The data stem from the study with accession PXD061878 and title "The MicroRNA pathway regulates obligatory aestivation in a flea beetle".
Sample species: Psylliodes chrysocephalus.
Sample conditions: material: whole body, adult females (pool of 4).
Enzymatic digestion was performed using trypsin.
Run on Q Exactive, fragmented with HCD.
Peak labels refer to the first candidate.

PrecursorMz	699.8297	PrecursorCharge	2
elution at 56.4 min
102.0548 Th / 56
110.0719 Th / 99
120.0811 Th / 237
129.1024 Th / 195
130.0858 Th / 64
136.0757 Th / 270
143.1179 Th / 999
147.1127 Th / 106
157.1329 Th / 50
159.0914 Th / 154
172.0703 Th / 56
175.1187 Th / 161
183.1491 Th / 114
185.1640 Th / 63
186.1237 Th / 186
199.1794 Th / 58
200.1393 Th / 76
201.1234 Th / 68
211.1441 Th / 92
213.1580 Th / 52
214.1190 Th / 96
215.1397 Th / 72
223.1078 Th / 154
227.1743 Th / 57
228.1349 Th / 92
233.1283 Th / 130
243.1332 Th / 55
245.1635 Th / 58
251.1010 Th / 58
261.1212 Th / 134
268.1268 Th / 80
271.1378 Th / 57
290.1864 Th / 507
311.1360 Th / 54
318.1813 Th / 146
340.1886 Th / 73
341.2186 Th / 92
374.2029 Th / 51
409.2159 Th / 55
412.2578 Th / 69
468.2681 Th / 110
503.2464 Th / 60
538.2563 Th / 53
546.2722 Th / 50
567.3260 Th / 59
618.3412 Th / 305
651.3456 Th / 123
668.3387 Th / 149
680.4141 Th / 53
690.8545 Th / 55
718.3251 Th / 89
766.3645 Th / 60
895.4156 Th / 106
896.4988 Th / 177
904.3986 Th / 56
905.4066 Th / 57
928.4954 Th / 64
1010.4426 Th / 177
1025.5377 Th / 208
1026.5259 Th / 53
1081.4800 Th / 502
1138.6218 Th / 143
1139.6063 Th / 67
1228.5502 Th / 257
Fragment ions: 175.1187: y1 | 409.2159: y3 | 538.2563: y4 | 651.3456: y5 | 895.4156: y7 | 1010.4426: y8 | 1081.4800: y9 | 1228.5502: y10 | 318.1813: b2 | 143.1179: a1 | 290.1864: a2 | 215.1397: LE-28 internal | 243.1332: LE internal | 102.0548: imm E | 120.0811: imm F
Leading candidate: [Carbamidomethyl]-IFADEDLEFSR [0.80]; else none of these [0.20]